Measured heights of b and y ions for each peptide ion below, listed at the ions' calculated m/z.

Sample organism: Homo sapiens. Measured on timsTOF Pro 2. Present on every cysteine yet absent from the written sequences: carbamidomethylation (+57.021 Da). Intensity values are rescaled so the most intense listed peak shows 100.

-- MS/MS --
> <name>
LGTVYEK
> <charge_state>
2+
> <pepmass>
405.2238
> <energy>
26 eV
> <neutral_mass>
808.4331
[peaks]
(272.160,6) "b3"
(276.155,9) "y2"
(371.229,10) "b4"
(439.219,35) "y3"
(538.287,32) "y4"
(639.335,31) "y5"
(696.356,100) "y6"

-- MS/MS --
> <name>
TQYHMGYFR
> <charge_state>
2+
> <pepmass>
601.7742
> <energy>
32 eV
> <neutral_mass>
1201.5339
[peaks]
(322.187,39) "y2"
(393.177,9) "b3"
(485.251,9) "y3"
(530.236,27) "b4"
(542.272,52) "y4"
(673.313,100) "y5"
(810.372,54) "y6"
(973.435,11) "y7"

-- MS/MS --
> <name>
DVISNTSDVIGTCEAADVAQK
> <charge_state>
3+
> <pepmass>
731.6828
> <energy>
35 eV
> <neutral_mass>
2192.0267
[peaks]
(215.103,49) "b2"
(275.171,70) "y2"
(346.208,81) "y3"
(415.219,16) "b4"
(416.214,19) "y8++"
(445.277,87) "y4"
(496.229,84) "y9++"
(529.262,100) "b5"
(546.753,46) "y10++"
(560.304,75) "y5"
(630.309,65) "b6"
(631.341,63) "y6"
(702.378,48) "y7"
(717.341,60) "b7"
(831.421,38) "y8"
(832.368,54) "b8"
(933.431,95) "y18++"
(1149.521,19) "y11"
(1262.604,46) "y12"

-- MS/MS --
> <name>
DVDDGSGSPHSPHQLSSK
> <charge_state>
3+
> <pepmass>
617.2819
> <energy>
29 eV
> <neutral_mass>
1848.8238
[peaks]
(215.103,19) "b2"
(234.145,32) "y2"
(330.130,33) "b3"
(434.261,46) "y4"
(445.157,50) "b4"
(559.291,73) "y10++"
(562.320,21) "y5"
(589.210,20) "b6"
(602.807,33) "y11++"
(631.318,50) "y12++"
(674.834,45) "y13++"
(699.378,20) "y6"
(703.345,86) "y14++"
(760.858,63) "y15++"
(765.334,12) "b15++"
(796.431,23) "y7"
(818.372,100) "y16++"
(883.463,35) "y8"

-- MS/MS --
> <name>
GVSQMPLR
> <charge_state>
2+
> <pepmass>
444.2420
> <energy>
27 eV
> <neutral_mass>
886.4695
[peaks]
(244.129,9) "b3"
(288.203,4) "y2"
(372.188,9) "b4"
(385.256,79) "y3"
(503.228,8) "b5"
(516.296,52) "y4"
(600.281,7) "b6"
(644.355,28) "y5"
(713.365,7) "b7"
(731.387,100) "y6"
(830.455,8) "y7"

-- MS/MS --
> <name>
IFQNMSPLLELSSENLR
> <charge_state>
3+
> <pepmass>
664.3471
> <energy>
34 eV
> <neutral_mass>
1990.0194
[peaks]
(402.246,21) "y3"
(409.722,57) "y7++"
(503.261,20) "b4"
(531.289,37) "y4"
(618.321,89) "y5"
(634.302,18) "b5"
(635.854,40) "y11++"
(705.353,100) "y6"
(721.334,36) "b6"
(818.387,29) "b7"
(818.437,29) "y7"
(931.471,10) "b8"
(947.479,42) "y8"
(1060.563,9) "y9"
(1173.597,19) "b10"

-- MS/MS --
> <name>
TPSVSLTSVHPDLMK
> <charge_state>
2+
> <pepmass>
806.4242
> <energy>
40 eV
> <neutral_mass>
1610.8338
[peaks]
(199.108,47) "b2"
(286.140,100) "b3"
(385.208,58) "b4"
(391.237,55) "y3"
(472.240,57) "b5"
(506.264,33) "y4"
(585.324,78) "b6"
(603.317,97) "y5"
(686.372,32) "b7"
(740.376,63) "y6"
(839.444,13) "y7"
(872.472,32) "b9"
(926.476,13) "y8"
(1009.531,14) "b10"
(1027.524,50) "y9"
(1140.608,29) "y10"
(1227.640,13) "y11"

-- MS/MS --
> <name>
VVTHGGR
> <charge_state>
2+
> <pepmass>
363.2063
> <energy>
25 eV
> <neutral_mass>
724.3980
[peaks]
(232.140,3) "y2"
(289.162,29) "y3"
(300.192,2) "b3"
(426.221,37) "y4"
(437.251,3) "b4"
(494.272,2) "b5"
(527.268,100) "y5"
(626.337,20) "y6"

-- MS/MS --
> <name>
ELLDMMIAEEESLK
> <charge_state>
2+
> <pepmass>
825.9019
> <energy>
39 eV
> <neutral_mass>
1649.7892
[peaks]
(243.134,100) "b2"
(347.229,37) "y3"
(356.218,60) "b3"
(471.245,85) "b4"
(476.271,40) "y4"
(602.285,87) "b5"
(733.326,45) "b6"
(734.357,63) "y6"
(805.394,20) "y7"
(846.410,17) "b7"
(918.478,45) "y8"
(1049.518,17) "y9"
(1295.586,42) "y11"

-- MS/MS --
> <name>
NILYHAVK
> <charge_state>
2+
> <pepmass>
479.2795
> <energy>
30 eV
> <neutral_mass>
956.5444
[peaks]
(228.134,53) "b2"
(246.181,9) "y2"
(317.218,19) "y3"
(341.218,16) "b3"
(454.277,100) "y4"
(504.282,19) "b4"
(617.341,84) "y5"
(641.341,37) "b5"
(712.378,27) "b6"
(730.425,64) "y6"
(843.509,7) "y7"